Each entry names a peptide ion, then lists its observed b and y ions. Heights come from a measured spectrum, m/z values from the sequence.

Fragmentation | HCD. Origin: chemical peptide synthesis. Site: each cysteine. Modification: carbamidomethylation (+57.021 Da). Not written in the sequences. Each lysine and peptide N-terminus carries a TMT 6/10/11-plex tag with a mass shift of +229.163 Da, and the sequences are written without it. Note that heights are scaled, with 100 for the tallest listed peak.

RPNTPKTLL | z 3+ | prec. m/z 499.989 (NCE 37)
-----
• 800.544 : 100% y5
• 386.271 : 83% b1
• 349.711 : 52% b4++
• 193.639 : 45% b1++
• 245.186 : 40% y2
• 299.187 : 40% b3++
• 597.367 : 40% b3
• 132.102 : 32% y1
• 627.390 : 32% b7++
• 576.866 : 25% b6++
• 703.492 : 23% y4
• 1112.688 : 18% y8
• 400.776 : 17% y5++
• 556.847 : 15% y8++
• 698.415 : 12% b4
• 683.932 : 10% b8++
• 483.324 : 8% b2
• 795.467 : 8% b5
• 901.592 : 8% y6
• 346.234 : 7% y3
• 242.166 : 3% b2++
• 451.300 : 3% y6++
-----

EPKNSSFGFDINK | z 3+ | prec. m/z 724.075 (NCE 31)
-----
• 784.411 : 100% b10++
• 906.506 : 86% y12++
• 603.403 : 48% y3
• 359.213 : 47% b1
• 376.276 : 44% y1
• 490.319 : 30% y2
• 624.853 : 28% b7++
• 653.364 : 26% b8++
• 551.319 : 24% b6++
• 922.520 : 24% y6
• 726.898 : 21% b9++
• 840.953 : 19% b11++
• 897.975 : 16% b12++
• 1069.588 : 13% y7
• 464.287 : 11% b4++
• 507.803 : 11% b5++
• 865.498 : 10% y5
• 1156.620 : 7% y8
• 407.265 : 5% b3++
• 1101.630 : 3% b6
• 1243.652 : 3% y9
• 1357.695 : 3% y10
-----

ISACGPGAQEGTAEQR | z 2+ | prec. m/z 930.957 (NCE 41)
-----
• 661.326 : 100% y6
• 303.178 : 89% y2
• 430.286 : 84% b2
• 343.254 : 78% b1
• 175.119 : 68% y1
• 718.376 : 54% b5
• 501.323 : 43% b3
• 1200.560 : 37% y12
• 872.450 : 34% b7
• 943.487 : 32% b8
• 1518.660 : 30% y15
• 1143.539 : 26% y11
• 1360.591 : 17% y13
• 503.257 : 16% y4
• 790.369 : 15% y7
• 1071.545 : 13% b9
• 918.428 : 12% y8
• 1431.628 : 11% y14
• 989.465 : 9% y9
• 1046.486 : 9% y10
• 432.220 : 7% y3
• 604.305 : 7% y5
• 1686.795 : 5% b15
• 1257.609 : 4% b11
• 1358.657 : 4% b12
• 815.428 : 3% b6
-----

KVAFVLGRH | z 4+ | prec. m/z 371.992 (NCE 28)
-----
• 452.805 : 100% b4++
• 379.270 : 62% b3++
• 482.283 : 39% y4
• 369.199 : 34% y3
• 502.339 : 33% b5++
• 241.645 : 8% y4++
• 343.752 : 7% b2++
• 581.352 : 5% y5
• 156.077 : 4% y1
• 294.218 : 2% b1++
• 443.964 : 2% b8+++
-----

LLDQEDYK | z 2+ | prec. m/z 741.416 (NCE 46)
-----
• 343.254 : 100% b1
• 571.365 : 69% b3
• 539.339 : 43% y2
• 376.276 : 37% y1
• 456.338 : 24% b2
• 654.366 : 8% y3
• 699.424 : 8% b4
• 943.493 : 8% b6
• 828.466 : 4% b5
• 783.409 : 3% y4
• 911.467 : 3% y5
• 1026.494 : 1% y6
• 1139.578 : 1% y7
-----

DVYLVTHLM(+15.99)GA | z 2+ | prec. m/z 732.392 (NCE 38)
-----
• 720.413 : 100% b4
• 607.329 : 71% b3
• 819.481 : 69% b5
• 920.529 : 68% b6
• 345.197 : 32% b1
• 444.266 : 31% b2
• 529.298 : 21% b7++
• 294.112 : 11% y3
• 544.255 : 5% y5
• 585.840 : 5% b8++
• 659.357 : 4% b9++
• 407.196 : 3% y4
• 147.076 : 2% y2
• 645.302 : 2% y6
• 1057.588 : 2% b7
-----

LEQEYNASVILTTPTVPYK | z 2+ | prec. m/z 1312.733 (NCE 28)
-----
• 636.392 : 100% y3
• 933.561 : 49% y6
• 1376.726 : 21% b10
• 1135.656 : 16% y8
• 1034.608 : 14% y7
• 1248.740 : 14% y9
• 1263.642 : 14% b9
• 1361.824 : 12% y10
• 1489.810 : 12% b11
• 1077.541 : 10% b7
• 376.276 : 9% y1
• 729.398 : 7% b4
• 1164.573 : 7% b8
• 1590.858 : 7% b12
• 1691.905 : 6% b13
• 472.297 : 5% b2
• 735.460 : 5% y4
• 892.461 : 5% b5
• 1006.504 : 5% b6
• 1547.925 : 5% y12
• 1989.074 : 4% b16
• 343.254 : 3% b1
• 600.355 : 3% b3
• 836.508 : 2% y5
• 1618.962 : 1% y13
-----

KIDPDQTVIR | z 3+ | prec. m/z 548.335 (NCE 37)
-----
• 408.273 : 100% b3++
• 828.457 : 52% y7
• 616.378 : 19% y5
• 514.313 : 16% b5++
• 175.119 : 12% y1
• 628.866 : 10% b7++
• 578.342 : 8% b6++
• 294.218 : 7% b1++
• 350.760 : 3% b2++
• 678.400 : 3% b8++
• 488.319 : 2% y4
• 587.428 : 2% b1
• 731.405 : 2% y6
• 815.539 : 2% b3
• 943.484 : 2% y8
• 1056.568 : 2% y9
• 288.203 : 1% y2
-----

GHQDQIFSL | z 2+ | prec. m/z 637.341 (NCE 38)
-----
• 398.201 : 100% b5++
• 334.172 : 47% b4++
• 667.336 : 21% b4
• 424.251 : 16% b2
• 795.395 : 15% b5
• 219.134 : 9% y2
• 454.743 : 9% b6++
• 552.309 : 5% b3
• 908.479 : 3% b6
• 132.102 : 2% y1
• 287.192 : 2% b1
• 366.202 : 1% y3
-----

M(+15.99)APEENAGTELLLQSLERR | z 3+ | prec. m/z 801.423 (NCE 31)
-----
• 978.013 : 100% y17++
• 1013.532 : 70% y18++
• 175.119 : 47% y1
• 331.220 : 43% y2
• 448.243 : 34% b2
• 564.348 : 31% y9++
• 800.444 : 30% y14++
• 1114.575 : 30% b18++
• 377.206 : 29% b1
• 864.966 : 23% y15++
• 743.423 : 16% y13++
• 803.381 : 15% b5
• 1275.572 : 14% b10
• 674.338 : 12% b4
• 988.461 : 12% b7
• 166.114 : 11% y2++
• 917.424 : 10% b6
• 901.521 : 9% y7
• 1388.656 : 7% b11
• 660.379 : 6% y5
• 1045.482 : 6% b8
• 1501.741 : 6% b12
• 707.904 : 5% y12++
• 788.437 : 5% y6
• 451.264 : 4% y7++
• 330.693 : 3% y5++
• 394.722 : 3% y6++
• 507.806 : 3% y8++
• 679.394 : 3% y11++
• 929.487 : 3% y16++
• 287.177 : 2% y4++
• 573.347 : 2% y4
• 628.870 : 2% y10++
-----

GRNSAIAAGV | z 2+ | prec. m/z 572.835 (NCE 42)
-----
• 450.267 : 100% b7++
• 414.748 : 80% b6++
• 358.206 : 55% b5++
• 175.108 : 53% y2
• 485.785 : 30% b8++
• 715.405 : 28% b5
• 118.086 : 22% y1
• 514.296 : 18% b9++
• 828.489 : 18% b6
• 899.526 : 15% b7
• 246.145 : 10% y3
• 644.368 : 7% b4
• 443.293 : 5% b2
• 970.563 : 5% b8
• 1027.585 : 4% b9
• 317.182 : 2% y4
• 557.336 : 2% b3
• 287.192 : 1% b1
-----

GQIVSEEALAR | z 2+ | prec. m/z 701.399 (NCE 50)
-----
• 415.250 : 100% b2
• 175.119 : 76% y1
• 528.334 : 58% b3
• 287.192 : 45% b1
• 627.403 : 26% b4
• 430.277 : 20% y4
• 714.435 : 15% b5
• 246.156 : 13% y2
• 843.477 : 12% b6
• 559.320 : 8% y5
• 972.520 : 8% b7
• 359.240 : 4% y3
• 775.394 : 3% y7
• 688.362 : 2% y6
• 874.463 : 2% y8
-----

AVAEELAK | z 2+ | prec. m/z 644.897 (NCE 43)
-----
• 301.207 : 100% b1
• 400.276 : 53% b2
• 729.398 : 51% b5
• 376.276 : 44% y1
• 600.355 : 38% b4
• 447.313 : 34% y2
• 471.313 : 32% b3
• 560.397 : 23% y3
• 842.482 : 17% b6
• 889.519 : 14% y6
• 689.440 : 13% y4
• 818.482 : 8% y5
• 913.519 : 8% b7
• 988.588 : 6% y7
-----